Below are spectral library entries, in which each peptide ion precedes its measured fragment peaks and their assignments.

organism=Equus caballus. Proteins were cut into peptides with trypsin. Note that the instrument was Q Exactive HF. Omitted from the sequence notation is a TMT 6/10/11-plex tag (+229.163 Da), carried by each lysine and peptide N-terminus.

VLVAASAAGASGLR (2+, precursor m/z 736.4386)
- (112.087, 5) [immonium R-NH3]
- (115.087, 5)
- (120.081, 5)
- (158.092, 11) [y1-NH3]
- (173.150, 6)
- (175.119, 38) [y1]
- (188.159, 8)
- (219.112, 5)
- (230.170, 100) [tag ion]
- (248.181, 9)
- (255.145, 13)
- (271.176, 6) [y2-NH3]
- (272.171, 10)
- (301.243, 43) [a1]
- (328.198, 5) [y3-NH3]
- (329.238, 70) [b1]
- (366.180, 9)
- (376.275, 7)
- (412.265, 7)
- (414.328, 8) [a2]
- (415.230, 7) [y4-NH3]
- (442.322, 51) [b2]
- (541.391, 32) [b3]
- (543.289, 5) [y6-NH3]
- (612.428, 20) [b4]
- (683.465, 13) [b5]
- (702.389, 7) [y8]
- (726.911, 13)
- (770.496, 9) [b6]
- (789.420, 12) [y9]
- (860.458, 24) [y10]
- (931.495, 46) [y11]
- (969.592, 7) [b9]
- (1030.564, 38) [y12]
- (1143.649, 52) [y13]
- (1242.719, 15)
- (1295.693, 5)
- (1313.759, 17)
- (1314.755, 34)
- (1315.758, 35)
Certainty: almost certain, 99%

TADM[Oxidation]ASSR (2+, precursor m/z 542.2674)
- (115.087, 2)
- (116.071, 4)
- (158.092, 5) [y1-NH3]
- (175.119, 12) [y1]
- (213.038, 8)
- (230.170, 10) [tag ion]
- (245.124, 6) [y2-NH3]
- (262.151, 2) [y2]
- (302.993, 3)
- (303.222, 3) [a1]
- (331.217, 2) [b1]
- (332.156, 4) [y3-NH3]
- (347.203, 2)
- (357.151, 2)
- (402.254, 3) [b2]
- (418.203, 3)
- (420.220, 4) [y4]
- (445.297, 2)
- (463.306, 3)
- (474.258, 2)
- (476.232, 2)
- (488.255, 3)
- (489.286, 7) [a3]
- (496.757, 2)
- (501.265, 5)
- (503.256, 16) [y5-CH4SO]
- (509.768, 3)
- (510.269, 100) [precursor-CH4SO++]
- (517.281, 15) [b3]
- (534.756, 3)
- (600.317, 4) [b4-CH4SO]
- (671.354, 4) [b5-CH4SO]
- (689.320, 3) [y7-CH4SO]
- (740.376, 2)
- (758.387, 3) [b6-CH4SO]
- (790.367, 3)
- (844.382, 2)
- (861.406, 7)
- (862.403, 12)
- (865.414, 6)
Certainty: almost certain, 99%

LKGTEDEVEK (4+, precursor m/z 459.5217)
- (176.159, 2)
- (183.113, 3)
- (188.159, 2)
- (201.123, 2)
- (213.076, 2)
- (230.170, 28) [tag ion]
- (244.157, 7) [y2-H2O++]
- (245.077, 4) [ED internal]
- (272.192, 2)
- (315.259, 5) [a1]
- (336.762, 2)
- (343.253, 3) [b1]
- (350.759, 5) [b2++]
- (376.275, 39) [y1]
- (379.270, 4) [b3++]
- (407.780, 3)
- (415.796, 6)
- (420.788, 5) [b4-H2O++]
- (429.794, 8) [b4++]
- (474.239, 4)
- (480.318, 8)
- (487.307, 16) [y2-H2O]
- (494.315, 15) [b5++]
- (502.828, 3)
- (504.315, 3)
- (505.318, 63) [y2]
- (515.836, 6)
- (542.823, 4) [b6-H2O++]
- (551.327, 8)
- (551.829, 100) [b6++]
- (602.352, 22)
- (603.281, 6)
- (604.386, 7) [y3]
- (607.344, 4) [b7-H2O++]
- (615.849, 4)
- (616.350, 38) [b7++]
- (944.525, 3)
- (945.523, 7)
- (1046.568, 2)
- (1074.567, 2)
Certainty: almost certain, 99%

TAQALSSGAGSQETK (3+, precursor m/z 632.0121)
- (112.076, 7)
- (145.061, 9) [SG internal]
- (214.082, 9)
- (216.098, 10) [SQ internal]
- (230.170, 60) [tag ion]
- (265.660, 7)
- (301.179, 11)
- (301.207, 7)
- (331.218, 7) [b1]
- (357.720, 12)
- (358.710, 8) [y4-H2O++]
- (361.210, 12)
- (376.275, 50) [y1]
- (401.237, 16)
- (402.254, 13) [b2]
- (432.247, 7)
- (464.258, 14)
- (477.323, 69) [y2]
- (503.284, 18)
- (530.313, 46) [b3]
- (573.356, 10) [a4]
- (588.355, 12) [y3-H2O]
- (601.350, 100) [b4]
- (604.332, 14)
- (606.365, 47) [y3]
- (623.377, 9)
- (714.435, 42) [b5]
- (717.397, 14) [y4-NH3]
- (734.423, 16) [y4]
- (783.456, 7) [b6-H2O]
- (801.466, 18) [b6]
- (821.456, 11) [y5]
- (878.477, 20) [y6]
- (888.499, 8) [b7]
- (945.519, 15) [b8]
- (1104.652, 13)
- (1105.652, 16)
- (1108.661, 8)
- (1133.661, 7)
- (1134.667, 10)
Certainty: almost certain, 99%